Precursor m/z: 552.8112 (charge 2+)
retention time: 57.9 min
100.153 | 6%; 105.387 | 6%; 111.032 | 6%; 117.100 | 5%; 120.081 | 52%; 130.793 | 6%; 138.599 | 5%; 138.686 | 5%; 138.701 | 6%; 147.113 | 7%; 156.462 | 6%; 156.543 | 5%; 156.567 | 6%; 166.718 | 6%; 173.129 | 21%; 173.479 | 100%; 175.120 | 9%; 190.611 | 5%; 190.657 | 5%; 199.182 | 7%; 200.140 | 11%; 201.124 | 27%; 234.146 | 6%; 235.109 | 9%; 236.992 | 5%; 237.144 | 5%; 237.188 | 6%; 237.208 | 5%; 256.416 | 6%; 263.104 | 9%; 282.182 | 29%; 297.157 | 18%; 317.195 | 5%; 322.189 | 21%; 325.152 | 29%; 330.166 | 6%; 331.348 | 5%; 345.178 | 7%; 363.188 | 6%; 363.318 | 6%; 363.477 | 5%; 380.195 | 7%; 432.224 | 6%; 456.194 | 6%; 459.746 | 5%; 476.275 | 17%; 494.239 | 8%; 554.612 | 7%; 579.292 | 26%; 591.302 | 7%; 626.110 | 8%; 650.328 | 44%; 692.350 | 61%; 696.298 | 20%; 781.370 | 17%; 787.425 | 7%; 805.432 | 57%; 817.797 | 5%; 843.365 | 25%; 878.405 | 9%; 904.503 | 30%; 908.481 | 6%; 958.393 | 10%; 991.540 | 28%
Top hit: LSVLTDLESK
Estimated probability: 0.99
Mods: none | Molecular formula: C48H85N11O18 | Intensity explained: 34% | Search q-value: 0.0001 | From protein: Selenocysteine-specific elongation factor (selB, Q72ER9) | Residues: 403-412 | Taxon: Nitratidesulfovibrio vulgaris | Measured neutral mass: 1103.608 Da | Order not fixed by the main ion series: none
Fragment ions:
| m/z | ion |
|---|---|
| 147.113 | y1 |
| 173.129 | a2 |
| 201.124 | b2 |
| 234.146 | y2 |
| 282.182 | b3-H2O |
| 330.166 | internal LTD |
| 345.178 | y3-H2O |
| 363.188 | y3 |
| 476.275 | y4 |
| 591.302 | y5 |
| 692.350 | y6 |
| 787.425 | y7-H2O |
| 805.432 | y7 |
| 904.503 | y8 |
| 991.540 | y9 |

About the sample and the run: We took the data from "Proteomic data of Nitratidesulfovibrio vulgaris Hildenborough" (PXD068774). Derived from Nitratidesulfovibrio vulgaris str. Hildenborough. The sample: strain: Hildenborough DSM 644; material: whole cell pellet; treatment: no sulfamethoxazole; dose: 0 µM; medium: hydrogen, acetate, sulfate; time: day 31, late stationary phase; extract: tryptic digest of crude extract. The peptides come from proteins digested with trypsin. Mass spectrometer Orbitrap Fusion, fragmentation HCD.